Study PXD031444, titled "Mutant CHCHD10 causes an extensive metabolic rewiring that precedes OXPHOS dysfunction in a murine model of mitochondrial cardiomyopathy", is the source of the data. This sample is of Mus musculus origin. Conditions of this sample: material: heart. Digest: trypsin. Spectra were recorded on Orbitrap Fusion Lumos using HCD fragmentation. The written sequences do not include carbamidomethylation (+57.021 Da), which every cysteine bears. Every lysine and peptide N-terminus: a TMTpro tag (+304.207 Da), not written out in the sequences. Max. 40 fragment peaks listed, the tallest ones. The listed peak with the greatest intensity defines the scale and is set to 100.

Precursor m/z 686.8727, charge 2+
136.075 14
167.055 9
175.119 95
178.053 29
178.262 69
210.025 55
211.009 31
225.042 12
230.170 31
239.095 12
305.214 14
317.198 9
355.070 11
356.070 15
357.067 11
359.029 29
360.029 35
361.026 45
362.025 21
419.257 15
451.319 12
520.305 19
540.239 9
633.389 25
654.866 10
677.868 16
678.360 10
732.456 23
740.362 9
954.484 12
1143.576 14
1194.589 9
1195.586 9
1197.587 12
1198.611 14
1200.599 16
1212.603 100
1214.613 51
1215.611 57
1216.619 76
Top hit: NTIVTSYN[Deamidated]R
Match confidence: high, 98%
Formula: C53[13C]7H98N14[15N]2O20 | Theoretical neutral mass: 1371.7319 Da | Precursor mass error: -0.8 ppm | Bonds covered: 6 of 8 | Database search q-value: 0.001 | Protein's organism: Mus musculus | Precursor neutral mass: 1371.731 Da
Ions assigned:
- 175.119: y1
- 540.239: y4
- 740.362: y6
- 954.484: y8
- 419.257: b1
- 520.305: b2
- 633.389: b3
- 732.456: b4
- 1198.611: b8
- 677.868: parent-H2O(2+)
- 678.360: parent-NH3(2+)
- 136.075: Y immonium
- 305.214: cleaved tag